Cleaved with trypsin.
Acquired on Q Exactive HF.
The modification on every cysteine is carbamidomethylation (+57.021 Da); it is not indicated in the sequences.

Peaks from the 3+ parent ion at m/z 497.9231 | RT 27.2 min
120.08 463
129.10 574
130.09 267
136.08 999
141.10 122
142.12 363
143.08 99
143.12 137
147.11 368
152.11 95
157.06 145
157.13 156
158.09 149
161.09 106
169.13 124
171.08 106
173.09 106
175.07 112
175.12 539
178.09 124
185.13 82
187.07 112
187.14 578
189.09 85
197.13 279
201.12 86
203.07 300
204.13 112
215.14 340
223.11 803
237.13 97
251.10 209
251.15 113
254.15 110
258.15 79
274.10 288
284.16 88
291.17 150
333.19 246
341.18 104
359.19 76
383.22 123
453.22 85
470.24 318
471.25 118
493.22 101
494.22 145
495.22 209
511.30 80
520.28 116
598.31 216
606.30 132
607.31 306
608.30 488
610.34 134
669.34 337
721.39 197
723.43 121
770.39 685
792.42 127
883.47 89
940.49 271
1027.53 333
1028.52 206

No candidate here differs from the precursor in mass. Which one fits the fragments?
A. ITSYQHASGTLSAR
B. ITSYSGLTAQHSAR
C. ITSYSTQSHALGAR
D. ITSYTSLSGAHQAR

The answer is B. Ion matches (b and y): 4 for A, 10 for B, 4 for C and 3 for D.

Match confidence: near certain
Annotation: {"y1+": 175.12, "y3+": 333.19, "y4+": 470.24, "y5+": 598.31, "y6+": 669.34, "y7+": 770.39, "y8+": 883.47, "y9+": 940.49, "y10+": 1027.53, "b2+": 215.14, "y1-NH3+": 158.09, "y4-NH3+": 453.22, "b2-H2O+": 197.13, "b3-H2O+": 284.16, "a2+": 187.14, "internal-SGL": 258.15, "internal-SGLT": 359.19, "immonium Y": 136.08}